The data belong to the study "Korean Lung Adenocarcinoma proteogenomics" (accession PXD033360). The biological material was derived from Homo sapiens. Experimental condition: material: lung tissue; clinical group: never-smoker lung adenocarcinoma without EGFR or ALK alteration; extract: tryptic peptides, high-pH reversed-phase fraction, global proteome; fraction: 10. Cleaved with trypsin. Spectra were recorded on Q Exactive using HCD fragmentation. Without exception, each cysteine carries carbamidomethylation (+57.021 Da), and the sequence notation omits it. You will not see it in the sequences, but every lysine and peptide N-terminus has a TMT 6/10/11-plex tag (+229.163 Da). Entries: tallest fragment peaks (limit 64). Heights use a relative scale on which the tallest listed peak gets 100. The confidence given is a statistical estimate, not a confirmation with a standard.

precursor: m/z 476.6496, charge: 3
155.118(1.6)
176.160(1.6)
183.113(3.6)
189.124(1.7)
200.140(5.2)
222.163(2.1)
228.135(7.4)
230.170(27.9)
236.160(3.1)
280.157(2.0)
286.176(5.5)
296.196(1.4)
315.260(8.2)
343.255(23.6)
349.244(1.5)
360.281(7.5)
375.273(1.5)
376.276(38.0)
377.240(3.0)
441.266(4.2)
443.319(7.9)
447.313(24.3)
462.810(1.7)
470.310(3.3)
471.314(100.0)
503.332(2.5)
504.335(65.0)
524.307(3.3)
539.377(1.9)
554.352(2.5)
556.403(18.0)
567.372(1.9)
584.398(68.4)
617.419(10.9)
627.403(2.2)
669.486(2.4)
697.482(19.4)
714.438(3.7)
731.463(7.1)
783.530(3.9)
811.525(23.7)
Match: LQILNLGAK (prob. 0.99)
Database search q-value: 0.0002; Source protein: AP-3 complex subunit beta-1 (AP3B1, O00203); Protein's organism: Homo sapiens; Residues whose order the peaks leave open: none
Fragment matches: {"200.14": "int LN-CO", "228.14": "int LN", "230.17": "tag ion", "315.26": "a1", "343.26": "b1", "376.28": "y1", "443.32": "a2", "447.31": "y2", "471.31": "b2", "504.34": "y3", "556.40": "a3", "567.37": "b3-NH3", "584.40": "b3", "617.42": "y4", "669.49": "a4", "697.48": "b4", "714.44": "y5-NH3", "731.46": "y5", "783.53": "a5", "811.53": "b5"}